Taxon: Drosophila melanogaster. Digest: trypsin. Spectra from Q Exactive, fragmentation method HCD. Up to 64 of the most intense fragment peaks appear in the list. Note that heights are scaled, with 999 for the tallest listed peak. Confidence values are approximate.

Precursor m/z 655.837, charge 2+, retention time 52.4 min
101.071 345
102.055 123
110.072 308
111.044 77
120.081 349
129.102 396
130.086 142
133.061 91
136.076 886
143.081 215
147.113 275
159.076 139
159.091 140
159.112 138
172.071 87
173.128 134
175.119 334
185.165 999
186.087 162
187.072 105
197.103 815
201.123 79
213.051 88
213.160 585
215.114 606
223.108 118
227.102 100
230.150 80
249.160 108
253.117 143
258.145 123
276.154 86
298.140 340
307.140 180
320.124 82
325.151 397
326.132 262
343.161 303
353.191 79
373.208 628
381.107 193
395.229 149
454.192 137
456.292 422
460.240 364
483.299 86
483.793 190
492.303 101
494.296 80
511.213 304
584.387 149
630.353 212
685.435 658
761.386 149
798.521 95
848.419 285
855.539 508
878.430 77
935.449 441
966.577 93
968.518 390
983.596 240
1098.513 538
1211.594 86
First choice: VLYSSMGLSPEK (confident)
Chemical formula: C58H95N13O19S
Theoretical neutral mass: 1309.6588 Da
Observed mass: 1309.659 Da
Stretches of unproven order: M6-L8
Matched peaks:
ion	m/z
y1 +K	147.113
y2 +E	276.154
y3 +P	373.208
y4 +S	460.240
y7 +MGL	761.386
y8 +S	848.419
y9 +S	935.449
y10 +Y	1098.513
y11 +L	1211.594
b2 +VL	213.160
y1-H2O	129.102
y1-NH3	130.086
y2-H2O	258.145
a2	185.165
imm. E	102.055
imm. Y	136.076